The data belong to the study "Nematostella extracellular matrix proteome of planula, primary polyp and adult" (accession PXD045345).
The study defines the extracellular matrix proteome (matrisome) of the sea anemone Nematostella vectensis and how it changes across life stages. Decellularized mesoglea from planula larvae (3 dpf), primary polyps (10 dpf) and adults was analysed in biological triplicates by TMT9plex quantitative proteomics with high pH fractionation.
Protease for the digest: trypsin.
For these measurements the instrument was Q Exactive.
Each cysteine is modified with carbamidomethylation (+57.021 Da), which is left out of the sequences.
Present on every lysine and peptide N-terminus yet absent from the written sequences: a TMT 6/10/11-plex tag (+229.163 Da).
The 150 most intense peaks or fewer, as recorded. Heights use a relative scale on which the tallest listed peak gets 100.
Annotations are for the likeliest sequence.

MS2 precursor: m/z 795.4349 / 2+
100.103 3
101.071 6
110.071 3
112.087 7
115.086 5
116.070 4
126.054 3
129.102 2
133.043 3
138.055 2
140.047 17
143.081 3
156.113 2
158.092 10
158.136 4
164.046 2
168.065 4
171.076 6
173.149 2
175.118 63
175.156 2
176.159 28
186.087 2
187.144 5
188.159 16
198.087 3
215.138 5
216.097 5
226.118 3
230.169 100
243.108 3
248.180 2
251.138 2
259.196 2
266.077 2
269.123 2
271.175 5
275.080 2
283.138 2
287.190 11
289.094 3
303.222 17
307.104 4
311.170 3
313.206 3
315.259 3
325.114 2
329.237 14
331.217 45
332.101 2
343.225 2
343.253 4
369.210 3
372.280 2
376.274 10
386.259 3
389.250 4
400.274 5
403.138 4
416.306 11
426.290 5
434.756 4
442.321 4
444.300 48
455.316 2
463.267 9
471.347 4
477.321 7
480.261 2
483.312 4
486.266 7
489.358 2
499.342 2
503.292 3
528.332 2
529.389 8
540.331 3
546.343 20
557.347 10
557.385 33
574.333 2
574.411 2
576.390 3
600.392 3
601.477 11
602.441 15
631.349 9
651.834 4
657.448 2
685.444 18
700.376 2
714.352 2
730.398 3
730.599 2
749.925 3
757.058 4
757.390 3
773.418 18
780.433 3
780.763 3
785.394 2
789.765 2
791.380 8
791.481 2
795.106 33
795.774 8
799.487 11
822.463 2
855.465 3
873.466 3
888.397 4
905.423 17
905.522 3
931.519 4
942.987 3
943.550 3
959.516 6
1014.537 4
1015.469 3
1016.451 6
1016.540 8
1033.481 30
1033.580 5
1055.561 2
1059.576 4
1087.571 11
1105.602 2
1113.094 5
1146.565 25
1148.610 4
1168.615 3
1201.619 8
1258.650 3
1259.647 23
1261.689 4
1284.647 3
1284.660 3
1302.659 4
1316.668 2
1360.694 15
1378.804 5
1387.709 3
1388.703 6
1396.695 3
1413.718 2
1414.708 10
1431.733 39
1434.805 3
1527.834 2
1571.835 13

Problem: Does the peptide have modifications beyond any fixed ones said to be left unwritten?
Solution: Negative.

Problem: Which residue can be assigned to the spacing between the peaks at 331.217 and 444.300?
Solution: The gap is 113.083, which matches leucine or isoleucine (L/I), residue mass 113.084.

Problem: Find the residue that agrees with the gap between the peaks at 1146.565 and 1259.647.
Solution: Delta = 113.082; match: leucine or isoleucine (L/I) (residue mass 113.084).

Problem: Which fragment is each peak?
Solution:
mz,ion
175.12,y1
389.25,y3
503.29,y4
574.33,y5
631.35,y6
791.38,y7
905.42,y8
1033.48,y9
1146.57,y10
1259.65,y11
331.22,b1
444.30,b2
557.39,b3
685.44,b4
799.49,b5
959.52,b6
1016.54,b7
1087.57,b8
1201.62,b9
1302.66,b10
158.09,y1-NH3
271.18,y2-NH3
486.27,y4-NH3
888.40,y8-NH3
1015.47,y9-H2O
1016.45,y9-NH3
426.29,b2-H2O
1284.65,b10-H2O
303.22,a1
416.31,a2
529.39,a3
657.45,a4
931.52,a6
1059.58,a8
186.09,internal AN
187.14,internal TI-CO
198.09,internal NT-H2O
215.14,internal TI
216.10,internal NT
243.11,internal QN
275.08,internal NC
289.09,internal CGA
332.10,internal NCG
403.14,internal QNC
101.07,immonium Q
112.09,immonium R-NH3
133.04,immonium C(cam)
230.17,tag ion

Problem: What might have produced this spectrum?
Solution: TLIQNCGANTIR
Confidence: very high, 99%